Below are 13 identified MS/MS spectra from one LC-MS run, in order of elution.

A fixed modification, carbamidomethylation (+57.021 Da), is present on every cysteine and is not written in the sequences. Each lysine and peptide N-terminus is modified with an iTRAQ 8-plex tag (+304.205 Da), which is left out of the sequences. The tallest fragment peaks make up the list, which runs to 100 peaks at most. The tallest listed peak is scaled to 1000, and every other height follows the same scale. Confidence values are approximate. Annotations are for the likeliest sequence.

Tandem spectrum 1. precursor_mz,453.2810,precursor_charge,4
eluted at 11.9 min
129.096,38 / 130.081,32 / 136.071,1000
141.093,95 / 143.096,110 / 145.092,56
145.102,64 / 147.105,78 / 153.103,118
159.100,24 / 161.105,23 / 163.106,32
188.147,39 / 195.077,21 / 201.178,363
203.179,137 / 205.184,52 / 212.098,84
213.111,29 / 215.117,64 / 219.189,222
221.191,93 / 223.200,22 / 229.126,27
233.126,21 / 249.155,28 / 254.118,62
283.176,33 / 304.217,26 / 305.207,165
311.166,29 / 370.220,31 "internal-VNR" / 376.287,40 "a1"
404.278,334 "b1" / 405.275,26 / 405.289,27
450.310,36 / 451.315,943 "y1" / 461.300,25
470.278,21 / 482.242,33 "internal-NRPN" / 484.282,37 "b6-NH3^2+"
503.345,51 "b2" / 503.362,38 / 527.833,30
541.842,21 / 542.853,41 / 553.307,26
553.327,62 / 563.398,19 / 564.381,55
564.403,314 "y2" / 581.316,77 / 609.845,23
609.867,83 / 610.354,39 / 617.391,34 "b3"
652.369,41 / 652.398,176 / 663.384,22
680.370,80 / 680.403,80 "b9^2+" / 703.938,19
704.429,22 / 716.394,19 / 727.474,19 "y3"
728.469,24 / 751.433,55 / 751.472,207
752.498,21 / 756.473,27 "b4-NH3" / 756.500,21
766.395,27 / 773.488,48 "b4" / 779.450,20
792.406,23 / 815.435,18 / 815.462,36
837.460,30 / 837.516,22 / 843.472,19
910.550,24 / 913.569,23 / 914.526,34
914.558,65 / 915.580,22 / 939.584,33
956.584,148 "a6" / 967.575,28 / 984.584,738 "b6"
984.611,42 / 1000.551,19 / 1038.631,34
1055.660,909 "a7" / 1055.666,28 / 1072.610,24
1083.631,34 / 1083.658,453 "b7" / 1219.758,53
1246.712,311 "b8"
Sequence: VVNRPNVYIK [near certain]

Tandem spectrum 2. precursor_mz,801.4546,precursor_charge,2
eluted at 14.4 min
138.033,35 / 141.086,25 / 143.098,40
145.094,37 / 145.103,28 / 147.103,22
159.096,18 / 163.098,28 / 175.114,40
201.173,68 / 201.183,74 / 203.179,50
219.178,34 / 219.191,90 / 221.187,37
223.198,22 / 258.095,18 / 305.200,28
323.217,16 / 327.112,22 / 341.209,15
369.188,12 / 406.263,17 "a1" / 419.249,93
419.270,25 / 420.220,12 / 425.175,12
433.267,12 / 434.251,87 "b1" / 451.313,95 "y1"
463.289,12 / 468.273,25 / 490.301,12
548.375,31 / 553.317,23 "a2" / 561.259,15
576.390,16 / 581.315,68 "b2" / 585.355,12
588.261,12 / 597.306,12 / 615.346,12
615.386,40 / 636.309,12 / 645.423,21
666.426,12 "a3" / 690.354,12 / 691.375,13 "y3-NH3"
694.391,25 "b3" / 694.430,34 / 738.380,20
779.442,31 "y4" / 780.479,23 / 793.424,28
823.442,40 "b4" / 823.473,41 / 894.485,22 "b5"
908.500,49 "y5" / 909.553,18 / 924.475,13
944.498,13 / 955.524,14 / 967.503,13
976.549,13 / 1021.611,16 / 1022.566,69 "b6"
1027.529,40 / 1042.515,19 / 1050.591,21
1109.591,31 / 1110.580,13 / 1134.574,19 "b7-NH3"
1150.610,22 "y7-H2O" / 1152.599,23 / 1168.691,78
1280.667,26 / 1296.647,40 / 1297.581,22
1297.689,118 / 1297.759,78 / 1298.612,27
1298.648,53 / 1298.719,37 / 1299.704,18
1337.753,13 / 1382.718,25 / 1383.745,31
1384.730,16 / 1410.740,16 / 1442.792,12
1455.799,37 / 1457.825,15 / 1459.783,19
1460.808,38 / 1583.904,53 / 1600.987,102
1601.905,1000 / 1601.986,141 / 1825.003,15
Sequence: EFLEAQEK [very likely]

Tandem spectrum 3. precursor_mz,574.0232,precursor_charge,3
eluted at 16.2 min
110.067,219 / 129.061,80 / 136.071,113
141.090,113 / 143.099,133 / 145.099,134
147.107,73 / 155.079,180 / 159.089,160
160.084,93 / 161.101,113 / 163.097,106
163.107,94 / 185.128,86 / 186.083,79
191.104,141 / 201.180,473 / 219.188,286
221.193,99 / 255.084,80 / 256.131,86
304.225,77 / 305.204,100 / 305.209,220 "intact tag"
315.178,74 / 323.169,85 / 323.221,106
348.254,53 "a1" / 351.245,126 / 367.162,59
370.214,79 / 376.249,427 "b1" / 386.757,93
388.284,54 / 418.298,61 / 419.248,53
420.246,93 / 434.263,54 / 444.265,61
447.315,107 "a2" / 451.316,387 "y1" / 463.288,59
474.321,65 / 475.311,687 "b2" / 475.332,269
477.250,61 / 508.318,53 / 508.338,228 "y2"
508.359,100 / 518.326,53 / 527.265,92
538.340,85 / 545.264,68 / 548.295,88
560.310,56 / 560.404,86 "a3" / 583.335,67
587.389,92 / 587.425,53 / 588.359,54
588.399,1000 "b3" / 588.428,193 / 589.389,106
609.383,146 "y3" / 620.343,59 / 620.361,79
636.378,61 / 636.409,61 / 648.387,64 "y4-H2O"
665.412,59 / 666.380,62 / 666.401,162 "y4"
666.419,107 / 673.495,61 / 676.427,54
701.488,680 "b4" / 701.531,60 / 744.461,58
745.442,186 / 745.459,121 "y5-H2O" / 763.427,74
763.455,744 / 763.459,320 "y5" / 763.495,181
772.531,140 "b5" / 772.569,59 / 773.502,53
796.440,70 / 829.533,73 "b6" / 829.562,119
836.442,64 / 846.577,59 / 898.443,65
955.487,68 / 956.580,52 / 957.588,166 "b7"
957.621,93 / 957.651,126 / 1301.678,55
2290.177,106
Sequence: AVLLAGQPGTGK [near certain]

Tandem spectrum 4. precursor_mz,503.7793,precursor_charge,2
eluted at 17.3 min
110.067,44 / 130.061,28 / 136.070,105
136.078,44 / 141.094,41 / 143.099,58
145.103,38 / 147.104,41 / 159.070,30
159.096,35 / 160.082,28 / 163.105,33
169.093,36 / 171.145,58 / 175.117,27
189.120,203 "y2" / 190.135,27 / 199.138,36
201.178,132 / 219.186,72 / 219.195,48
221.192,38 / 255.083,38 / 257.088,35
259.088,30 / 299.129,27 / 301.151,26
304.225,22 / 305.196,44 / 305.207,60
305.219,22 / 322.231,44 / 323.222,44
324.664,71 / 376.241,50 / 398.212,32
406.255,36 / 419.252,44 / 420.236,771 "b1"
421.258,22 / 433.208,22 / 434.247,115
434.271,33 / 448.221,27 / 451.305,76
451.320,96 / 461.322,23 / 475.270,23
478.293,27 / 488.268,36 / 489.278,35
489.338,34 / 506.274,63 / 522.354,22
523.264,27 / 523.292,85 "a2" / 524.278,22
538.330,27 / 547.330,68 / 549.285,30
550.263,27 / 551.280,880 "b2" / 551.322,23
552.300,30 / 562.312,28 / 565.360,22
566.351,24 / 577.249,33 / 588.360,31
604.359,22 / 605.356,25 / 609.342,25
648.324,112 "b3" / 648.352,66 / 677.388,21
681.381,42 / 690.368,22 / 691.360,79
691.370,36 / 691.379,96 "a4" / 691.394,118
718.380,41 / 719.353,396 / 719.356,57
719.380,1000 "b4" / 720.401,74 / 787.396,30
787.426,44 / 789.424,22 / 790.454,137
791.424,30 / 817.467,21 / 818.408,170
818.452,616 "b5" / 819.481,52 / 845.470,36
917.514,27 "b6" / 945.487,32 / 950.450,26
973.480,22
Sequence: DMPAVVA [very likely]

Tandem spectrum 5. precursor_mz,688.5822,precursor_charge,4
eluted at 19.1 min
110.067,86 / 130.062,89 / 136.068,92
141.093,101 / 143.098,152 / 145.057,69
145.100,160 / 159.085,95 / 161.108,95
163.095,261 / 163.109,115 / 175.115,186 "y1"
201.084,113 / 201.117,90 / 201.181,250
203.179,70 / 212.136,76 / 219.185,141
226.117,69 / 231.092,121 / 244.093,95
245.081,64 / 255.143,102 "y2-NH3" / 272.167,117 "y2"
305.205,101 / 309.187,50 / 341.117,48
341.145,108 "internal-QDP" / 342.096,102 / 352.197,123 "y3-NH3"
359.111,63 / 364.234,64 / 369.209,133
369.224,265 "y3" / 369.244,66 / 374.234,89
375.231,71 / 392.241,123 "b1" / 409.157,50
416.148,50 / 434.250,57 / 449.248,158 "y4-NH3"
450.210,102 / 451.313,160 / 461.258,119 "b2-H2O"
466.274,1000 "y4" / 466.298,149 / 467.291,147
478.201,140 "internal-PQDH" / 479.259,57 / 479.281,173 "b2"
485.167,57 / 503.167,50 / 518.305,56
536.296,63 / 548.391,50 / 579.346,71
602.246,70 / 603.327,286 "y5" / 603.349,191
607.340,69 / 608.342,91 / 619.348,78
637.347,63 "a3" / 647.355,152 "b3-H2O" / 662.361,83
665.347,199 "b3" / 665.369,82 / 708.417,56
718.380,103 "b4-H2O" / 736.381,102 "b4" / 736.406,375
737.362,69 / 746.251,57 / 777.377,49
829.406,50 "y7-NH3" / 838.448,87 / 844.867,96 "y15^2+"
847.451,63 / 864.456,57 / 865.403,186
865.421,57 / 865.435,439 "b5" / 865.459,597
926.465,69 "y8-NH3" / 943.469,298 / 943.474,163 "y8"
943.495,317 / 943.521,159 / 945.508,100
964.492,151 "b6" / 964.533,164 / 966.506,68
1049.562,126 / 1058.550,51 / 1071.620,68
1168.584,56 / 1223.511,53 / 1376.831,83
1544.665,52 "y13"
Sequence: SSWAEVVSGDQDQDPQDHPPPR [near certain]

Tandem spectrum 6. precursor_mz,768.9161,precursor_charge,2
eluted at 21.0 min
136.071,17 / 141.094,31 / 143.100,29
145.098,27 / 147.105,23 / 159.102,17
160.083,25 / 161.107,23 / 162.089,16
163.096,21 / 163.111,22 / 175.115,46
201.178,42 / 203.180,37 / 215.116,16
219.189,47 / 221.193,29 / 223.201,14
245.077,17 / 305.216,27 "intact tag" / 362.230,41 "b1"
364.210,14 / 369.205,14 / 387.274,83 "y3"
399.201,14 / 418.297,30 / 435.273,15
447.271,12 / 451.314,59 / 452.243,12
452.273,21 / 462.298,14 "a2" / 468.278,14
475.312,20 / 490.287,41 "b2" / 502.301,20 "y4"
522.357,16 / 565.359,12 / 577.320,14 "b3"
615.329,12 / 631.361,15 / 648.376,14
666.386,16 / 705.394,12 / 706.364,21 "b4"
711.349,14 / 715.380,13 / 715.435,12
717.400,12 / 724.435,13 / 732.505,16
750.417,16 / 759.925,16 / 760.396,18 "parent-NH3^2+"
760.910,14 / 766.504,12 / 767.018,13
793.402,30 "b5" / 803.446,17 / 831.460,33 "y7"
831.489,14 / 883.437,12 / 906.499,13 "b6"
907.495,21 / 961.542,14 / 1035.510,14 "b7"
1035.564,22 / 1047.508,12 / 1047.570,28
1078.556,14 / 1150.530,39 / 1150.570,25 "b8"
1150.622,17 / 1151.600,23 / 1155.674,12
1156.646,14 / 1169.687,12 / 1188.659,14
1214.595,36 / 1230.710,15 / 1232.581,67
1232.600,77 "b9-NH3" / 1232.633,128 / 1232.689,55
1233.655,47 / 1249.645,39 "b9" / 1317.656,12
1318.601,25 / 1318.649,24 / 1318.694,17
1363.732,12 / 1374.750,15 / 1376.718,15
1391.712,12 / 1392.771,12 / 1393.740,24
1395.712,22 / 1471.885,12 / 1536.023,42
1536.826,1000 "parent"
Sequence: GQSESIEDVLR [very likely]

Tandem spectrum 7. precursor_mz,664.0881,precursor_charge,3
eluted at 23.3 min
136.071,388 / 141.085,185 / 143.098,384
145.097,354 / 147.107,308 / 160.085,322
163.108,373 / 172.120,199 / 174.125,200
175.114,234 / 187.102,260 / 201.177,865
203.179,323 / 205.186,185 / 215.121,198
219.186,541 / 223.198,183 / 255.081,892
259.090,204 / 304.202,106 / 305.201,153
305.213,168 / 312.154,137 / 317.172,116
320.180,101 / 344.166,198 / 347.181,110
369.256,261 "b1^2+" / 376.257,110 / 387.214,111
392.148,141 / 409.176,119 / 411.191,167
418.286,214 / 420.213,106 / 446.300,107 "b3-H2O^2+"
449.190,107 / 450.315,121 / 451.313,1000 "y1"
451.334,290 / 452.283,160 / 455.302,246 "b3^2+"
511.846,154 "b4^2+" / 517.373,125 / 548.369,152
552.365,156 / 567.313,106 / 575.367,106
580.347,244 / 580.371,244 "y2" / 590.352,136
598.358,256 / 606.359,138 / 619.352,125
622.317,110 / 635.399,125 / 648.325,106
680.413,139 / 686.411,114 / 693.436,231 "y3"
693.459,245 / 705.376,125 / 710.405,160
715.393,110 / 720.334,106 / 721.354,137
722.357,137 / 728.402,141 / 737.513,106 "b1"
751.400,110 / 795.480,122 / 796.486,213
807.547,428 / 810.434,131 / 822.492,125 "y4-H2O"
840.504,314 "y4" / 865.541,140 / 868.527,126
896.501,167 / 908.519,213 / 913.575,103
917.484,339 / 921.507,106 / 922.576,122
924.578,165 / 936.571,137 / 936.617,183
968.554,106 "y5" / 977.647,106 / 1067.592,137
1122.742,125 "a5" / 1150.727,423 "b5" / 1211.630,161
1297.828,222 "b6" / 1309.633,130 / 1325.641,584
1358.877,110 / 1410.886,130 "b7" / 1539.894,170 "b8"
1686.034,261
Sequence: KATLQFLEK [near certain]

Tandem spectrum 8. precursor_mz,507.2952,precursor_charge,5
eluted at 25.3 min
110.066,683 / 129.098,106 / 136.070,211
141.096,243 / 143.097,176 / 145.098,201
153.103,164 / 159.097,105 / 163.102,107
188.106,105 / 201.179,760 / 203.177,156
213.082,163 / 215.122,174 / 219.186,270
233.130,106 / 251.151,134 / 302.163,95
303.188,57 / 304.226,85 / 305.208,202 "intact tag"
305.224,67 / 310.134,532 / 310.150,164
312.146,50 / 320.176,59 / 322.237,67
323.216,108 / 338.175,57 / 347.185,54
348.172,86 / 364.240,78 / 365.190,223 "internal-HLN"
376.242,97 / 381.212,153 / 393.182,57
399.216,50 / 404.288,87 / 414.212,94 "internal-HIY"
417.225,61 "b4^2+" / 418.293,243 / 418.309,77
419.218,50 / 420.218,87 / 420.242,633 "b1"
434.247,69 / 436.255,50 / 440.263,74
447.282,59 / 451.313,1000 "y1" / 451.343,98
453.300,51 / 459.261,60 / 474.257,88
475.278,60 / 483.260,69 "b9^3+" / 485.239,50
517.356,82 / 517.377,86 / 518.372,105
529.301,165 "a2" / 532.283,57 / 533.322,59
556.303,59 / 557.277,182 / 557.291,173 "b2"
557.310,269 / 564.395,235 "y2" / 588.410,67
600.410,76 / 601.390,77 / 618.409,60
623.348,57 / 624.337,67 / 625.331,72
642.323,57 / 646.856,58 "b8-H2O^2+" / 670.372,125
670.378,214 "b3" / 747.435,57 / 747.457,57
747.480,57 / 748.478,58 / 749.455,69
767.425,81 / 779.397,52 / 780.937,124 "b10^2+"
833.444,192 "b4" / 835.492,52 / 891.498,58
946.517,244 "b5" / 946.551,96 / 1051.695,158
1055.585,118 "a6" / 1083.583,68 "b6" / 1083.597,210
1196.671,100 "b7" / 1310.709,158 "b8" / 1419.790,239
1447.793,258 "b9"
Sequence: DHIYLHLNHLPPDVLK [near certain]

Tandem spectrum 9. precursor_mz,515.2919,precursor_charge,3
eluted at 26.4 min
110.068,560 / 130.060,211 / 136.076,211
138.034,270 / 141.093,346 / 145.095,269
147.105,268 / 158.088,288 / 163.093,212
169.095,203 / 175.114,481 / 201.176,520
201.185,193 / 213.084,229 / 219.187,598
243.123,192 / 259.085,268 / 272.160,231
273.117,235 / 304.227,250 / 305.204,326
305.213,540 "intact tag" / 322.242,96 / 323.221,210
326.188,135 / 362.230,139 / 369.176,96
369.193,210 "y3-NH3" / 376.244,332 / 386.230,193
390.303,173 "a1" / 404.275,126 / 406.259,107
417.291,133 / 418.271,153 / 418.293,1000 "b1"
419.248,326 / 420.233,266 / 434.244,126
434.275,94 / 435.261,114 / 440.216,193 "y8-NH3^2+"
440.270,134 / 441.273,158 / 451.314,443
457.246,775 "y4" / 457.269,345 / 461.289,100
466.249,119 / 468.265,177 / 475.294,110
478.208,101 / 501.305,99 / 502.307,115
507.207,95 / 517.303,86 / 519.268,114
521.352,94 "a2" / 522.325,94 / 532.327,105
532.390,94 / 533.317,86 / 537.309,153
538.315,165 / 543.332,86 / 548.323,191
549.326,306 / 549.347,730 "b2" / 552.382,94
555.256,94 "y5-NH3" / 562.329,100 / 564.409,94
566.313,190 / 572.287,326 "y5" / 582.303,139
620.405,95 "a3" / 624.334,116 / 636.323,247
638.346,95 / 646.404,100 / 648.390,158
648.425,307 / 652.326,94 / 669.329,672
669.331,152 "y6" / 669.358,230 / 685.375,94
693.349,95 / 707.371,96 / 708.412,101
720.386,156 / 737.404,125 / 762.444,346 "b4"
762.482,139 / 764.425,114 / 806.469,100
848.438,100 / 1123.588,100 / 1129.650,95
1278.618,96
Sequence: LMVNLPDAPNR [near certain]

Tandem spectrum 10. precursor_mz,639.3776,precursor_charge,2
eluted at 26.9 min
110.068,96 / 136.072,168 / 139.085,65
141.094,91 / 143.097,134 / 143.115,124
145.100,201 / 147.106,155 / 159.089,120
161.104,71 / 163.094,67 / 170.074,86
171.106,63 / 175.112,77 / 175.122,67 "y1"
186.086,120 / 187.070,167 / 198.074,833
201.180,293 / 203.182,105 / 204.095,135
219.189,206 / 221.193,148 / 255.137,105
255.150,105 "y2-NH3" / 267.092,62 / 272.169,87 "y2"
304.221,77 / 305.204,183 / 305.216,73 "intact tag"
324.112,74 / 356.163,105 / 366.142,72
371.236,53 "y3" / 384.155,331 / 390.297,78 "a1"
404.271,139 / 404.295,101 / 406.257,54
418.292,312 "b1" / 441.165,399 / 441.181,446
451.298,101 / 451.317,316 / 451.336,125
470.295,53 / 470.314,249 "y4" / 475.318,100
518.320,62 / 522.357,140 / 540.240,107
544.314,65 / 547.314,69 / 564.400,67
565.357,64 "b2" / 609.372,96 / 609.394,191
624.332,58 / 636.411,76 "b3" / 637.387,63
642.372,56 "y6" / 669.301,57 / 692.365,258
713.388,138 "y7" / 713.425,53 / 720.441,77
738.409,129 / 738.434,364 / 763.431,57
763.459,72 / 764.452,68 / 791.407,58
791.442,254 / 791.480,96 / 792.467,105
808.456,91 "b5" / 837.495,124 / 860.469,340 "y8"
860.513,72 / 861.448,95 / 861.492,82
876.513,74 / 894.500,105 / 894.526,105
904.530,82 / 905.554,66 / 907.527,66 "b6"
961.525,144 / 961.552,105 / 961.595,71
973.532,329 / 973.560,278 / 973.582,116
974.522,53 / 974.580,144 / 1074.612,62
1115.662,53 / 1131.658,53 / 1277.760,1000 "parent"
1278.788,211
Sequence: IFAGDVVPR [very likely]

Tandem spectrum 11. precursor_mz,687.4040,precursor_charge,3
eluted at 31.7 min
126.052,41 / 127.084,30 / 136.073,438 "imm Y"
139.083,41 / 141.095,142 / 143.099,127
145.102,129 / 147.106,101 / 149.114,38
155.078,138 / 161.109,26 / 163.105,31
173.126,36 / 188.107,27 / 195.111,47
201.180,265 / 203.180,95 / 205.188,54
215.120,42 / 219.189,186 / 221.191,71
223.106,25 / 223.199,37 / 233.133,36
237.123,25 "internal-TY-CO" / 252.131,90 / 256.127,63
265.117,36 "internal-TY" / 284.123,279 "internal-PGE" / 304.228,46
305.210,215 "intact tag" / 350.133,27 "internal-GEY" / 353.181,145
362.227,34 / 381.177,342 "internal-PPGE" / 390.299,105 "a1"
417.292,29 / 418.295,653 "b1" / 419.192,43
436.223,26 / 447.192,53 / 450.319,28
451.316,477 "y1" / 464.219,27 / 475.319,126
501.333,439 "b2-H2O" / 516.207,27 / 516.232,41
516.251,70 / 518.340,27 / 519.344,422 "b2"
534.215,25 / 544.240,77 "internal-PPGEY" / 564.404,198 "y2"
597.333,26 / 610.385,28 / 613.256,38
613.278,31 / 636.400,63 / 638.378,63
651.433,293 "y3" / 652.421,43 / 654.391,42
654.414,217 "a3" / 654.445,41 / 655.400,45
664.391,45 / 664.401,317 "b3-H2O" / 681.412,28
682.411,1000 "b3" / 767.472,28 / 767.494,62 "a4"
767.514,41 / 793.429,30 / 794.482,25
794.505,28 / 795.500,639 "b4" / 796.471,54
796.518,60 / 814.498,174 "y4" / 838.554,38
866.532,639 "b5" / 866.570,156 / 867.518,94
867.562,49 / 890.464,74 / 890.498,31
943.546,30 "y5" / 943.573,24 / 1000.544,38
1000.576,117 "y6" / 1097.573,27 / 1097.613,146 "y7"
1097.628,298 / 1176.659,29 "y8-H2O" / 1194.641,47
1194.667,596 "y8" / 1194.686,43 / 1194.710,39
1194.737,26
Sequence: ITYIAPPGEYSLK [near certain]

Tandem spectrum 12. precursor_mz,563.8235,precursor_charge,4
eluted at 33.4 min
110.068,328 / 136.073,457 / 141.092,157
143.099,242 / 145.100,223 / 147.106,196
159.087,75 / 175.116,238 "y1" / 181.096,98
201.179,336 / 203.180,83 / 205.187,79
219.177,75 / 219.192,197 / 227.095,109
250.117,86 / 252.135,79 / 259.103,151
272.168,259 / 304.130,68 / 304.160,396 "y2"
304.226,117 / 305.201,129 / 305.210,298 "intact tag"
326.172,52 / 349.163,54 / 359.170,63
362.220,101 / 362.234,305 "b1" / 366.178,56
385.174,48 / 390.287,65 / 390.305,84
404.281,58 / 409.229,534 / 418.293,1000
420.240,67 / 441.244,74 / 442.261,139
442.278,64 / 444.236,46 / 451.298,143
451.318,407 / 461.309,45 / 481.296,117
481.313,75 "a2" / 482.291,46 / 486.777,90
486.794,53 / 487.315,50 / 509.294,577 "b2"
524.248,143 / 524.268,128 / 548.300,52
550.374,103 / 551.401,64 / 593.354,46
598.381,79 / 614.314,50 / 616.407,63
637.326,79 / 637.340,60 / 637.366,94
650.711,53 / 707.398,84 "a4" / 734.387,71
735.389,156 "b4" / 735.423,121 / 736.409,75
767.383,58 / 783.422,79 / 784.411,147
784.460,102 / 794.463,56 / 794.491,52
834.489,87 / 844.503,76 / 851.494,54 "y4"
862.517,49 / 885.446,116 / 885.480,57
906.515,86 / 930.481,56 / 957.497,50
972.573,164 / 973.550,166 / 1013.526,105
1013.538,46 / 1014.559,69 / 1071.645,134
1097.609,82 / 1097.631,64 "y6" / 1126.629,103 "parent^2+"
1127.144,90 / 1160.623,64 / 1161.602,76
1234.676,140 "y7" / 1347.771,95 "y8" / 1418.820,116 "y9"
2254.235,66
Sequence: GFPEVALHFVKDER [near certain]

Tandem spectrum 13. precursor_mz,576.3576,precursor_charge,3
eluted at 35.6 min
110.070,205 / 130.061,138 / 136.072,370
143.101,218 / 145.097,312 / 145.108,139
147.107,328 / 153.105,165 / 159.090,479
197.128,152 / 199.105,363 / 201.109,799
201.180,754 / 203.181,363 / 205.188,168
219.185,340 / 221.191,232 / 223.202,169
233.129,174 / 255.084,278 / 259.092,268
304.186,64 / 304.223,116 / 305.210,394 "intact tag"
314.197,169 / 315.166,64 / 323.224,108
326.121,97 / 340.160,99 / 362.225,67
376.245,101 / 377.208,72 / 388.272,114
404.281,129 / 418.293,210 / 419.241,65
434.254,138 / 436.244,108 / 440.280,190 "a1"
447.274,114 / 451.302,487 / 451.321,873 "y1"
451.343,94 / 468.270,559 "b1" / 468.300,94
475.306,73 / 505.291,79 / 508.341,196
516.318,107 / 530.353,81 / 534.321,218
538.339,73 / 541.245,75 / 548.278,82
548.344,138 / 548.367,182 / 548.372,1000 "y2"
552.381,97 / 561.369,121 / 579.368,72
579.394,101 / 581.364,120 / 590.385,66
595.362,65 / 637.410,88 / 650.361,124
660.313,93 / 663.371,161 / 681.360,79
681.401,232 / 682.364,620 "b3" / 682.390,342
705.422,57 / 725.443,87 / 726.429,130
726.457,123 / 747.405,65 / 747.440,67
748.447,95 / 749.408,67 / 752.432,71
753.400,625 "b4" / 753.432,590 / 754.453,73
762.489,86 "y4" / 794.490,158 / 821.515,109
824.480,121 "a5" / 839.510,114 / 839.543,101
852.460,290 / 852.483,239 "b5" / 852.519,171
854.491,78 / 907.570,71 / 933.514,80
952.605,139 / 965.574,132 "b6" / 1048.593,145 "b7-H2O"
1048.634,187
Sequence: YVDAVLTIPK [near certain]

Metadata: Organism: Arachis hypogaea. Sample details: run type: fraction series; material: shell; extract: high-pH reversed-phase peptide fraction; itraq channels: mixed treatment conditions. The peptides result from digestion with trypsin. The instrument in this experiment was TripleTOF 5600.